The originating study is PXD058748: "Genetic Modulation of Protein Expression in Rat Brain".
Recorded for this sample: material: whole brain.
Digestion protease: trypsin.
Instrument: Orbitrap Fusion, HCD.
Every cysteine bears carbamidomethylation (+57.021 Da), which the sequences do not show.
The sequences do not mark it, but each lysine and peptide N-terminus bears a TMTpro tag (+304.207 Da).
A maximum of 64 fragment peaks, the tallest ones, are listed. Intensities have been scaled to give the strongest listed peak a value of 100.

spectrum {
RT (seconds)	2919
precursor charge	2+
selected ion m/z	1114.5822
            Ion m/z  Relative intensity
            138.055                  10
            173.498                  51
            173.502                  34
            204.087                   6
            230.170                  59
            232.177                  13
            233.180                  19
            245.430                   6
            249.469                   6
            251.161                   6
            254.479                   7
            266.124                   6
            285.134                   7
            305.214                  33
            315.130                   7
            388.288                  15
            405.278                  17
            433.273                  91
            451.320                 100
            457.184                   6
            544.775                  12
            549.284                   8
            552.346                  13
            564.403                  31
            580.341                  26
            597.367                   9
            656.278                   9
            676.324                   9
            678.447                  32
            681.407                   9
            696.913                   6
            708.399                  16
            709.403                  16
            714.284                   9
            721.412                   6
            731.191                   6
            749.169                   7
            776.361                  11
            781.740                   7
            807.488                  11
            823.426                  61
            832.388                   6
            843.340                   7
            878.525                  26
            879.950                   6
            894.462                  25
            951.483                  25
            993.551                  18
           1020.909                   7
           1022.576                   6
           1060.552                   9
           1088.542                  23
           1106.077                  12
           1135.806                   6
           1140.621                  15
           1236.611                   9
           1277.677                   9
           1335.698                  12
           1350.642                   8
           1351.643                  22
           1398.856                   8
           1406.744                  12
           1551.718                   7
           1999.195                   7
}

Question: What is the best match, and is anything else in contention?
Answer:
1. QFQDAGHFDAENIK, 0.99

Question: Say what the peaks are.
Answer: AGH internal 266.12, HF internal 285.13, intact tag 305.21, QDA internal 315.13, a1 405.28, b1 433.27, y1 451.32, GHFD internal 457.18, b7²⁺ 544.78, a2 552.35, y2 564.40, b2 580.34, y3 678.45, b3 708.40, y4 807.49, b4 823.43, y5 878.53, b5 894.46, b6 951.48, y6 993.55, a7 1060.55, b7 1088.54, prec-NH3²⁺ 1106.08, y7 1140.62, y8 1277.68, b9 1350.64

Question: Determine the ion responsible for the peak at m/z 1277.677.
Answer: The peak at m/z 1277.677 is the ion y8, which here means the last 8 residues (HFDAENIK), charge 1+.